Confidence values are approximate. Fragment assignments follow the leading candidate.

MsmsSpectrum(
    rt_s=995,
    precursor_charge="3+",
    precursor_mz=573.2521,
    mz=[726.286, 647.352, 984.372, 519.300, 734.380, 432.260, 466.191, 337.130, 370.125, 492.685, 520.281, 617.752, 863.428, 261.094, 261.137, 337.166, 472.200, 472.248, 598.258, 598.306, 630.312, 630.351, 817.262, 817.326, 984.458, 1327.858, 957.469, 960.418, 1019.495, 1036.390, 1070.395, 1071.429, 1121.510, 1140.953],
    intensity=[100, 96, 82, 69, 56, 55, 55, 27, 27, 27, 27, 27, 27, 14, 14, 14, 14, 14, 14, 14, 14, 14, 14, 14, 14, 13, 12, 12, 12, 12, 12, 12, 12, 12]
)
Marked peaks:
mz,ion
432.26,y4
647.35,y6
734.38,y7
863.43,y8
1121.51,y10
337.17,b3
726.29,b6
984.37,b8
492.69,b8 2+
630.31,y6-NH3
Top candidate: AHQEMEEESQSSGLR
Assignment confidence: 0.99
Molecular formula: C67H108N22O29S; Theoretical neutral mass: 1716.7373 Da; Share of listed intensity explained: 51%; Source protein: LOW QUALITY PROTEIN: protein SWEETIE (LOC101501748, A0A1S2XGR4); Residues: 2386-2400; Species: Cicer arietinum; Observed mass: 1716.734 Da; Order not shown by the fragments: A1-Q3, E4-M5, Q10-S11, S12-R15

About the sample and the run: The material is from Cicer arietinum. Proteins were subjected to digestion with trypsin. Instrument: TripleTOF 6600.